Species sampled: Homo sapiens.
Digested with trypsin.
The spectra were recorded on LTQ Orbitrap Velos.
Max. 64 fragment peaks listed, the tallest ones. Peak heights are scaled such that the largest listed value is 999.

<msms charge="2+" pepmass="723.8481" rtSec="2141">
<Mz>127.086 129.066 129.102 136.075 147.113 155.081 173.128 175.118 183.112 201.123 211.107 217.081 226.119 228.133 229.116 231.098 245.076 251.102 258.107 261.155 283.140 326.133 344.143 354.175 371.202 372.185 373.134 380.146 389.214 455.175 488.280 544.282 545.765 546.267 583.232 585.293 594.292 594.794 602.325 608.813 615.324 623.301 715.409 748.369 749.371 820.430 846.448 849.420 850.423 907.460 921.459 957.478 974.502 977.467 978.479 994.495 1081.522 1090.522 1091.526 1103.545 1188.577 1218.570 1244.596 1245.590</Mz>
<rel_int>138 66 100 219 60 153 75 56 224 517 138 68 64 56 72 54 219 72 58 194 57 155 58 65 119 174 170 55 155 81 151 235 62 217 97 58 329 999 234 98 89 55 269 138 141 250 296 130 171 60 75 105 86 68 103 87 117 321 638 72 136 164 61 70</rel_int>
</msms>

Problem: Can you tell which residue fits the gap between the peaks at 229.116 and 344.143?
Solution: Spacing 115.027 -> aspartate (D), residue mass 115.027.

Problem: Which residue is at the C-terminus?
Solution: Lysine [K].

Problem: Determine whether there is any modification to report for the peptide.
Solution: Modifications to report: none.

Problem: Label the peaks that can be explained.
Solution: y1 at 147.11 | y2 at 261.16 | y3 at 389.21 | y4 at 488.28 | y5 at 602.33 | y6 at 715.41 | y7 at 846.45 | y8 at 974.50 | y9 at 1103.55 | y10 at 1218.57 | b2 at 229.12 | b3 at 344.14 | y1-H2O at 129.10 | y3-H2O at 371.20 | y3-NH3 at 372.19 | y5-NH3 at 585.29 | y8-NH3 at 957.48 | b2-H2O at 211.11 | b3-H2O at 326.13 | b4-H2O at 455.18 | b5-H2O at 583.23 | a2 at 201.12 | int(DEQ) at 373.13

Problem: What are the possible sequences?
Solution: EVDEQMLNVQNK - almost certain

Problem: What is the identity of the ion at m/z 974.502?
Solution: The peak at m/z 974.502 is the ion y8, which here means the last 8 residues (QMLNVQNK), charge 1+.

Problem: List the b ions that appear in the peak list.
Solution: b2 and b3.

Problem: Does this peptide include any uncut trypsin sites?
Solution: No.

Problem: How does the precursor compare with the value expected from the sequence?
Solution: Theory gives m/z 723.8483; the error is then -0.3 ppm.